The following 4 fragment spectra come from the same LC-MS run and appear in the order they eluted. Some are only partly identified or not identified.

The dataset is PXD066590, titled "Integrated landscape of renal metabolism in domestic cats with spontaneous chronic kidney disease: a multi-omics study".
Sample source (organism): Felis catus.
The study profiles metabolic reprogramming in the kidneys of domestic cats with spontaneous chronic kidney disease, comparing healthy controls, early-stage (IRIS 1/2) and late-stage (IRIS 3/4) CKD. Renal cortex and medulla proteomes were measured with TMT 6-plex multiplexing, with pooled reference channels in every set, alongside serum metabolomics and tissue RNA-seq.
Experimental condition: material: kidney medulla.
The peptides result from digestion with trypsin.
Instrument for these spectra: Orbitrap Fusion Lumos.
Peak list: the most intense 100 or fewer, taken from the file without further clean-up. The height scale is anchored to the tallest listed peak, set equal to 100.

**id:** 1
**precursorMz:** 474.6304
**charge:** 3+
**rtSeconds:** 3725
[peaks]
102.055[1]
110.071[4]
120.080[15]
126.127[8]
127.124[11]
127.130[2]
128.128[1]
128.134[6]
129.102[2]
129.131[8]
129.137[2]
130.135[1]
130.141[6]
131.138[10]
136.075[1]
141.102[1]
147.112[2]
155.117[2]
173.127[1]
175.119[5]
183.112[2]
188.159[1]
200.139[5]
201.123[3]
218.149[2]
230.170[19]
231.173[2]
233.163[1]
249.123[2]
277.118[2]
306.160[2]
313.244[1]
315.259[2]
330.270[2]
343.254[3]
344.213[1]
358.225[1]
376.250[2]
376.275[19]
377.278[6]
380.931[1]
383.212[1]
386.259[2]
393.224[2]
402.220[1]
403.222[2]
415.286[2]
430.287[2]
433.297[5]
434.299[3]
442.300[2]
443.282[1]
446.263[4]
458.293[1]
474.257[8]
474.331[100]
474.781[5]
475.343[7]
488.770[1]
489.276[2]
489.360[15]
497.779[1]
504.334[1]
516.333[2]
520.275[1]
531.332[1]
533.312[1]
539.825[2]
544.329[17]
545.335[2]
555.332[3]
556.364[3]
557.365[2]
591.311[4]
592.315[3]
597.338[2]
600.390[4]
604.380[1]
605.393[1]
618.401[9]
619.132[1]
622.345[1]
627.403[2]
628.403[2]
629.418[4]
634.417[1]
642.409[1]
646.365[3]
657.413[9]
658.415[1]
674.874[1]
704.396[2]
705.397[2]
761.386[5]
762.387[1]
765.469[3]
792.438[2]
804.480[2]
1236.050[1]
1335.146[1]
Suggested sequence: K(+229.16)GEIFELK(+229.16), probability 90%
Fragment annotation:
| m/z | ion |
|---|---|
| 102.055 | immonium E |
| 120.080 | immonium F |
| 126.127 | reporter ion |
| 127.124 | reporter ion |
| 127.130 | reporter ion |
| 128.128 | reporter ion |
| 128.134 | reporter ion |
| 129.131 | reporter ion |
| 129.137 | reporter ion |
| 130.135 | reporter ion |
| 130.141 | reporter ion |
| 131.138 | reporter ion |
| 230.170 | intact tag |
| 231.173 | intact tag isotope |
| 330.270 | a1 |
| 376.275 | y1 |
| 377.278 | y1 isotope |
| 415.286 | b2 |
| 489.360 | y2 |
| 516.333 | a3 |
| 544.329 | b3 |
| 545.335 | b3 isotope |
| 600.390 | y3-H2O |
| 618.401 | y3 |
| 629.418 | a4 |
| 657.413 | b4 |
| 658.415 | b4 isotope |
| 765.469 | y4 |
| 804.480 | b5 |

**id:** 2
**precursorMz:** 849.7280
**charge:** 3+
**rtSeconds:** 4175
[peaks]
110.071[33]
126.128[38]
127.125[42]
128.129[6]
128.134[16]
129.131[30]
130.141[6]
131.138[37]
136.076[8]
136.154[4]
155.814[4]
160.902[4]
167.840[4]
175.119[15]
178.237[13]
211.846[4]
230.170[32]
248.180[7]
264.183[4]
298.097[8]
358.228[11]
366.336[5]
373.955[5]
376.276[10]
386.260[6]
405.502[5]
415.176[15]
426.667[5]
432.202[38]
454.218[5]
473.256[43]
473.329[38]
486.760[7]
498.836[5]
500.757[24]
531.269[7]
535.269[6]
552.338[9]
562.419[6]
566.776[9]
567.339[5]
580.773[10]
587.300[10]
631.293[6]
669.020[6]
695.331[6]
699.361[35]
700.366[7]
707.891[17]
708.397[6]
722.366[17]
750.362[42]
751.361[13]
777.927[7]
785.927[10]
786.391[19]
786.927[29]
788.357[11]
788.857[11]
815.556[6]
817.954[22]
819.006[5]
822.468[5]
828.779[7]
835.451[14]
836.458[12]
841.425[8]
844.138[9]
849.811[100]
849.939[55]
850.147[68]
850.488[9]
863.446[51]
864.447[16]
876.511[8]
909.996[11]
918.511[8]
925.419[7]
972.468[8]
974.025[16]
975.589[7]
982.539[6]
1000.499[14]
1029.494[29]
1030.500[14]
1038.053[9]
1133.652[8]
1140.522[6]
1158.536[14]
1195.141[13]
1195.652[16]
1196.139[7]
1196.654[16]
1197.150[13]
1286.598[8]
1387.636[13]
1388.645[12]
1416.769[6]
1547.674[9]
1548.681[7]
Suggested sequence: (+229.16)-QN(+0.98)GGYIHC(+57.02)TQEGWSPAVPC(+57.02)R, probability 99%
Protein: Sushi domain-containing protein (A0ABI7ZLC8)
Fragment annotation:
| m/z | ion |
|---|---|
| 110.071 | immonium H |
| 126.128 | reporter ion |
| 127.125 | reporter ion |
| 128.129 | reporter ion |
| 128.134 | reporter ion |
| 129.131 | reporter ion |
| 130.141 | reporter ion |
| 131.138 | reporter ion |
| 136.076 | immonium Y |
| 175.119 | y1 |
| 230.170 | intact tag |
| 298.097 | HC(+57.02) internal |
| 358.228 | b1 |
| 415.176 | y3-NH3 |
| 432.202 | y3 |
| 473.256 | b2 |
| 500.757 | b7 2+ |
| 531.269 | y4 |
| 580.773 | b8 2+ |
| 587.300 | b4 |
| 631.293 | b9 2+ |
| 695.331 | b10 2+ |
| 699.361 | y6 |
| 700.366 | y6 isotope |
| 722.366 | a5 |
| 750.362 | b5 |
| 751.361 | b5 isotope |
| 786.391 | y7 |
| 788.357 | b12 2+ |
| 788.857 | b12 2+ isotope |
| 835.451 | a6 |
| 836.458 | a6 isotope |
| 863.446 | b6 |
| 864.447 | b6 isotope |
| 972.468 | y8 |
| 1000.499 | b7 |
| 1029.494 | y9 |
| 1030.500 | y9 isotope |
| 1140.522 | y10-H2O |
| 1158.536 | y10 |
| 1286.598 | y11 |
| 1387.636 | y12 |
| 1388.645 | y12 isotope |
| 1547.674 | y13 |
| 1548.681 | y13 isotope |

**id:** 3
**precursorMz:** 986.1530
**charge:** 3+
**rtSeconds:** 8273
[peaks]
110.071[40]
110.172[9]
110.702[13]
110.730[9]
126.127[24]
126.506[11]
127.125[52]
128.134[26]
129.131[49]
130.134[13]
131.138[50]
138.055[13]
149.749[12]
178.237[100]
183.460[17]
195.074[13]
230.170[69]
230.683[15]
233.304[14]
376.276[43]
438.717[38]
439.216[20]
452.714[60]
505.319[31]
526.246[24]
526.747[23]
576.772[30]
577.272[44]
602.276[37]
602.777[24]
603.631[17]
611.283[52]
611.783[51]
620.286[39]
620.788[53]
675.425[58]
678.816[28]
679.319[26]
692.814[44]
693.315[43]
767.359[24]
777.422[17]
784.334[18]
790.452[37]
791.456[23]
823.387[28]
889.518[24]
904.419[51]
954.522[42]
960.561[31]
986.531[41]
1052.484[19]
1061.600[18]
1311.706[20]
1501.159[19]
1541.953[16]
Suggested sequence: (+229.16)-FEC(+57.02)THFTSYLEYSTAVDGLEK(+229.16) isolated at M+1, probability 99%
Protein: Catechol O-methyltransferase (COMT, A0ABI7ZH93)
Fragment annotation:
| m/z | ion |
|---|---|
| 110.071 | immonium H |
| 126.127 | reporter ion |
| 127.125 | reporter ion |
| 128.134 | reporter ion |
| 129.131 | reporter ion |
| 130.134 | reporter ion |
| 131.138 | reporter ion |
| 230.170 | intact tag |
| 376.276 | y1 |
| 452.714 | b5 2+ |
| 505.319 | y2 |
| 526.246 | b6 2+ |
| 526.747 | b6 2+ isotope |
| 576.772 | b7 2+ |
| 577.272 | b7 2+ isotope |
| 611.283 | b8-H2O 2+ |
| 611.783 | b8-H2O 2+ isotope |
| 620.286 | b8 2+ |
| 620.788 | b8 2+ isotope |
| 675.425 | y4 |
| 692.814 | b9-H2O 2+ |
| 693.315 | b9-H2O 2+ isotope |
| 767.359 | b4 |
| 777.422 | y12 2+ |
| 790.452 | y5 |
| 791.456 | y5 isotope |
| 889.518 | y6 |
| 904.419 | b5 |
| 960.561 | y7 |
| 1061.600 | y8 |
| 1311.706 | y10 |

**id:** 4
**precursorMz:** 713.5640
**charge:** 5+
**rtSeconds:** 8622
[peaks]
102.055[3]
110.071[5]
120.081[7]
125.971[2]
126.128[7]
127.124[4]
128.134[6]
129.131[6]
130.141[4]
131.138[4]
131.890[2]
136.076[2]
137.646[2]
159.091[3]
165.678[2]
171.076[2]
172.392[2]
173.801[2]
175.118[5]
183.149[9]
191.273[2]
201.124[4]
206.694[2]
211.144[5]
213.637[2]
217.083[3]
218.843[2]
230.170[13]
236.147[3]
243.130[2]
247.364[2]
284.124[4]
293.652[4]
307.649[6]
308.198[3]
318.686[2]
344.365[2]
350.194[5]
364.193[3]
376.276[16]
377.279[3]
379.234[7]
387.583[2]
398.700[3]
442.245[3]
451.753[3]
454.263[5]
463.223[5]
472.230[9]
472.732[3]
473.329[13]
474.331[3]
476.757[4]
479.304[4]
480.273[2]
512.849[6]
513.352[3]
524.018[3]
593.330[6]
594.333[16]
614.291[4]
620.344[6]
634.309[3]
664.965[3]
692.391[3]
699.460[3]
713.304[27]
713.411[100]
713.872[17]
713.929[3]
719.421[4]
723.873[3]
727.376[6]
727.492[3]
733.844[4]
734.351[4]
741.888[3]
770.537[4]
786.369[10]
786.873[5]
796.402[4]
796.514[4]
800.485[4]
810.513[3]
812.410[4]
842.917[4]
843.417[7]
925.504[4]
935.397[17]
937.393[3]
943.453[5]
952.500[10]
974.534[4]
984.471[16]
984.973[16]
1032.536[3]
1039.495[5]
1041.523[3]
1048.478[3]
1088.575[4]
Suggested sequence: (+229.16)-GMTDEDGLEPIIDK(+229.16)PPEDSLPLEMLGHR isolated at M+1, probability 50%
Fragment annotation:
| m/z | ion |
|---|---|
| 102.055 | immonium E |
| 110.071 | immonium H |
| 126.128 | reporter ion |
| 127.124 | reporter ion |
| 128.134 | reporter ion |
| 129.131 | reporter ion |
| 130.141 | reporter ion |
| 131.138 | reporter ion |
| 175.118 | y1 |
| 230.170 | intact tag |
| 476.757 | y8 2+ |
| 634.309 | b4 |
| 935.397 | b7 |
| 952.500 | y8 |
| 974.534 | y15 2+ |
| 1048.478 | b8 |
| 1088.575 | y17 2+ |